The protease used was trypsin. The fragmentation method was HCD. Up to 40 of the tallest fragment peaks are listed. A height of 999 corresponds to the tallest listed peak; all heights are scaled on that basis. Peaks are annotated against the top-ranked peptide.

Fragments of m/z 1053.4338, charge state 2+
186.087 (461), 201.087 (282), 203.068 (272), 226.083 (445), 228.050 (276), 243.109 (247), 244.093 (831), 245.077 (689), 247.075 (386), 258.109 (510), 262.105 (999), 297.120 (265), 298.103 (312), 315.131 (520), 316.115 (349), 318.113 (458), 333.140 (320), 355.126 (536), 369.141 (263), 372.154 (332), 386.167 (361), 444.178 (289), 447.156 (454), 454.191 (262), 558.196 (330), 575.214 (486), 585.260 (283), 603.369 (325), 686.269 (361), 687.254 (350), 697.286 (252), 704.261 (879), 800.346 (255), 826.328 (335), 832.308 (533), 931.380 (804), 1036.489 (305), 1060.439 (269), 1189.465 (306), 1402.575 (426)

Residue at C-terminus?
E (glutamate).

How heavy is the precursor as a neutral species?
A neutral mass of 2104.853 Da follows from (m/z − 1.00728) × 2.

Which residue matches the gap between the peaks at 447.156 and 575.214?
Gap 128.058: glutamine (Q), residue mass 128.059.

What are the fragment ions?
262.105 (y2 +NE), 333.140 (y3 +A), 247.075 (b2 +MD), 318.113 (b3 +A), 447.156 (b4 +E), 575.214 (b5 +Q), 704.261 (b6 +E), 832.308 (b7 +Q), 931.380 (b8 +V), 1060.439 (b9 +E), 1189.465 (b10 +E), 1402.575 (b12 +NV), 244.093 (y2-H2O), 245.077 (y2-NH3), 315.131 (y3-H2O), 316.115 (y3-NH3), 444.178 (y4-H2O), 686.269 (y6-H2O), 687.254 (y6-NH3), 558.196 (b5-NH3), 186.087 (int. AN), 201.087 (int. AE), 243.109 (int. QN), 258.109 (int. EQ), 372.154 (int. QNE), 386.167 (int. QEQ)

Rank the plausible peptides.
MDAEQEQVEENVQNEANE
How sure: 0.99

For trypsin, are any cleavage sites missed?
No, none.

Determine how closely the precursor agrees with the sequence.
m/z calculated: 1053.4318. Resulting error: +1.9 ppm.

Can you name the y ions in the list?
y2 and y3.